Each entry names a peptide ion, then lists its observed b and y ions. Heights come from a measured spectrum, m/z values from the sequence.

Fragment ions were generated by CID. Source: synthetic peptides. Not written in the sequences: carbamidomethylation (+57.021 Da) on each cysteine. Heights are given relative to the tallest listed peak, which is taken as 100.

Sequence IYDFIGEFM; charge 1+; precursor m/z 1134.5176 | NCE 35
- 392.182 = 3 "b3"
- 426.169 = 5 "y3"
- 483.191 = 2 "y4"
- 539.250 = 12 "b4"
- 596.275 = 9 "y5"
- 652.334 = 17 "b5"
- 709.356 = 10 "b6"
- 743.343 = 9 "y6"
- 838.398 = 61 "b7"
- 858.370 = 5 "y7"
- 985.467 = 100 "b8"
- 1021.434 = 2 "y8"

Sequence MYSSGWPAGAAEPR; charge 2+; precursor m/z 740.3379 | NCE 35
- 272.172 = 9 "y2"
- 295.111 = 3 "b2"
- 382.143 = 2 "b3"
- 401.214 = 4 "y3"
- 469.175 = 1 "b4"
- 472.251 = 5 "y4"
- 477.743 = 2 "y9++"
- 526.197 = 2 "b5"
- 543.289 = 2 "y5"
- 593.286 = 10 "y12++"
- 600.310 = 6 "y6"
- 671.347 = 2 "y7"
- 674.818 = 3 "y13++"
- 712.276 = 40 "b6"
- 768.400 = 100 "y8"
- 880.366 = 3 "b8"
- 954.479 = 9 "y9"
- 1008.424 = 3 "b10"
- 1011.501 = 7 "y10"
- 1079.462 = 5 "b11"
- 1098.533 = 5 "y11"
- 1185.565 = 7 "y12"
- 1208.504 = 7 "b12"

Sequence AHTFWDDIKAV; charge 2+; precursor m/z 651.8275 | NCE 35
- 189.123 = 3 "y2"
- 209.103 = 22 "b2"
- 310.151 = 11 "b3"
- 317.218 = 12 "y3"
- 430.302 = 36 "y4"
- 437.180 = 1 "b7++"
- 457.219 = 4 "b4"
- 493.722 = 3 "b8++"
- 497.256 = 1 "y8++"
- 545.329 = 11 "y5"
- 547.779 = 5 "y9++"
- 557.769 = 22 "b9++"
- 593.288 = 100 "b10++"
- 616.309 = 16 "y10++"
- 643.299 = 88 "b5"
- 660.356 = 7 "y6"
- 758.326 = 12 "b6"
- 846.436 = 15 "y7"
- 873.353 = 43 "b7"
- 986.437 = 66 "b8"
- 993.504 = 23 "y8"
- 1094.552 = 49 "y9"
- 1114.532 = 31 "b9"
- 1185.569 = 1 "b10"